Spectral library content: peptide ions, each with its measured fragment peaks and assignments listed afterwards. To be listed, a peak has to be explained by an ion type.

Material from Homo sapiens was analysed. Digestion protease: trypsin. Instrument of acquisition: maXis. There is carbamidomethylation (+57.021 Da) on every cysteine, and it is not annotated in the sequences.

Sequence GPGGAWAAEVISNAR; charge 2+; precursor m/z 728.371
340.162	16	b5
447.237	13	y4
498.251	31	a6
508.229	13	b6-H2O
526.243	57	b6
560.318	23	y5
597.280	29	b7
659.388	26	y6
668.318	7	b8
788.435	15	y7
859.467	100	y8
896.417	11	b10
930.500	89	y9
1009.515	7	b11
1116.579	67	y10
1187.618	30	y11
1301.660	16	y13
1398.704	15	y14
Certainty: confident